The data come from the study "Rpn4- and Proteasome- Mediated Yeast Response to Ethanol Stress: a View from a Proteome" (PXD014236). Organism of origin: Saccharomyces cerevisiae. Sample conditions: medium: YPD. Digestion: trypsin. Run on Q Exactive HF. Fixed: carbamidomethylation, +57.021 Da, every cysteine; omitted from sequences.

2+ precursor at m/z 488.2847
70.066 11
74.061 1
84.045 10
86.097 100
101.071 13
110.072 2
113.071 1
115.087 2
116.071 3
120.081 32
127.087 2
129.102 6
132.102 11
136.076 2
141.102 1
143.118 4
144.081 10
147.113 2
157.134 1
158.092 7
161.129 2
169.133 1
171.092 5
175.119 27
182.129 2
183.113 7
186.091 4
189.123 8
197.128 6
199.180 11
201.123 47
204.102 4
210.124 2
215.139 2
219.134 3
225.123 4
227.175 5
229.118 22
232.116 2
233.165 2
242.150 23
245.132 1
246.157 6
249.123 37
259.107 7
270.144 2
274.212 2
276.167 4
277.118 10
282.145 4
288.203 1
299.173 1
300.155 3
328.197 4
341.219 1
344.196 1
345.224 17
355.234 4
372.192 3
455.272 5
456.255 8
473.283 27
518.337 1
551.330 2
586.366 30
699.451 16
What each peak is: 175.12 y1+ +R, 246.16 y2+ +A, 345.22 y3+ +V, 473.28 y4+ +Q, 586.37 y5+ +L, 699.45 y6+ +L, 277.12 b2+ +EF, 158.09 y1-NH3+, 328.20 y3-NH3+, 455.27 y4-H2O+, 456.26 y4-NH3+, 259.11 b2-H2O+, 372.19 b3-H2O+, 249.12 a2+, 199.18 int(LL-CO), 227.18 int(LL), 242.15 int(LQ), 299.17 int(QVA), 341.22 int(LQV), 355.23 int(LLQ), 84.05 immonium E-H2O, 86.10 immonium L/I, 101.07 immonium Q, 120.08 immonium F
Putative peptide: EFLLQVAR (99%)
Modified residues: none
Error: -0.1 ppm
Share of listed intensity explained: 67%
Bonds covered: 6 of 7
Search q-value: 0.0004
Protein: T-complex protein 1 subunit zeta (CCT6, P39079)
Location: 148-155
Species: Saccharomyces cerevisiae
Stretches of unproven order: E1-F2